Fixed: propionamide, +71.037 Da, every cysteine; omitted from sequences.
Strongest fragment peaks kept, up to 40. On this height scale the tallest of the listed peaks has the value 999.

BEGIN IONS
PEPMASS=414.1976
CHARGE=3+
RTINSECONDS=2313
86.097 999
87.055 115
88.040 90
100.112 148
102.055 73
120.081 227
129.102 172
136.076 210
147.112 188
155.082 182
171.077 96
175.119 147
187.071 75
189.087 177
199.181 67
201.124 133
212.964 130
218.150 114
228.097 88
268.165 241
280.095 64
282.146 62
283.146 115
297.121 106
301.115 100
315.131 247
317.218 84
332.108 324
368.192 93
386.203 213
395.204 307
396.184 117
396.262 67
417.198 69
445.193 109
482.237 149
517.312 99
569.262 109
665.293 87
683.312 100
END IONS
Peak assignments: {"175.119": "y1 +R", "395.204": "y3 +GY", "482.237": "y4 +S", "569.262": "y5 +S", "683.312": "y6 +N", "332.108": "b3 +TDD", "445.193": "b4 +I", "189.087": "a2", "417.198": "a4", "86.097": "imm L/I", "87.055": "imm N", "88.040": "imm D", "136.076": "imm Y"}
Best candidate: TDDIINSSGYR
Certainty: near certain
Mods: none
Calculated mass: 1239.5731 Da
Mass error: -1.7 ppm
Intensity explained: 46%
Measured neutral mass: 1239.571 Da
Residues whose order the peaks leave open: T1-D3, G9-Y10

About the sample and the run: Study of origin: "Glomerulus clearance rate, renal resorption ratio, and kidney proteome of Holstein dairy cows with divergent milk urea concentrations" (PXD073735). The sample was taken from Bos taurus. Recorded for this sample: strain: German Holstein; material: kidney cortex and medulla; medium: total mixed ration, 15% crude protein. Enzymatic digestion was performed using trypsin. Run on Q Exactive HF.